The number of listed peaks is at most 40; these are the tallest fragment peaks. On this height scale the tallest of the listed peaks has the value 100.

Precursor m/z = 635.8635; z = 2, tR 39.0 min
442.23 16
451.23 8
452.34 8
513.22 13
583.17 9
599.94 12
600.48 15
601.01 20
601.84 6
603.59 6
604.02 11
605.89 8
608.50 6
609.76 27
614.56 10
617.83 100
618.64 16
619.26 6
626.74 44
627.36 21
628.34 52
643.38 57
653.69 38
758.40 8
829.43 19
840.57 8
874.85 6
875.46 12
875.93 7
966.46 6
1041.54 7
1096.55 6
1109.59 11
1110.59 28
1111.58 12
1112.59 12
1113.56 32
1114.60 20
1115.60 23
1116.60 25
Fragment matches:
b1	442.23
b2 or y5-NH3	513.22
precursor-H2O 2+	626.74
b3	628.34
y6	643.38
y7	758.40
y8	829.43
b5	840.57
b8	1096.55
Top candidate: [+304.2071]-HADLVGQAR (99%)
PTMs: a TMTpro tag on the N-terminus
Elemental formula: C48[13C]7H92N16[15N]2O16
Precursor error: +0.8 ppm
Explained intensity: 30%
Bond coverage: 5 of 8
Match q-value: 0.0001

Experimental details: The sample is from Streptomyces formicae. Sample details: material: whole-cell biomass; medium: SFM agar; time: 5 days growth. Proteolytic enzyme: trypsin. MS2 spectra: CID, acquired on Orbitrap Eclipse. Fragment masses are of low resolution, good to about 0.5 m/z.